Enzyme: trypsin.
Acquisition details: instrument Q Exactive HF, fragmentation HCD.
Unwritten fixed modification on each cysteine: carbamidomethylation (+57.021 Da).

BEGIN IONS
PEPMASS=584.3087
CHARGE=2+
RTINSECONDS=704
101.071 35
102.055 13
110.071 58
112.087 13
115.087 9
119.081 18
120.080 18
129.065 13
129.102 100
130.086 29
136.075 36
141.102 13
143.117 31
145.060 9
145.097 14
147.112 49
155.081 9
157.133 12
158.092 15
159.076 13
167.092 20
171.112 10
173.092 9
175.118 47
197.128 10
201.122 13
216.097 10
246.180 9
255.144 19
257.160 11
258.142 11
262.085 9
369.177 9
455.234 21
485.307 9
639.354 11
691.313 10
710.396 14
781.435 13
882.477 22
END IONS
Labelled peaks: 147.11 is y1 +K | 455.23 is y4 +HGN | 639.35 is y6 +AI | 710.40 is y7 +A | 781.44 is y8 +A | 882.48 is y9 +T | 129.10 is y1-H2O | 130.09 is y1-NH3 | 369.18 is b4-H2O | 145.06 is a2 | 258.14 is a3 | 110.07 is imm H
Rank 1: DGITAAAIHGNK
Match confidence: high, 99%
Also possible: none
Theoretical neutral mass: 1166.6044 Da | Mass error: -1.3 ppm | Explained intensity: 44% | Backbone bonds with an ion: 6 of 11 | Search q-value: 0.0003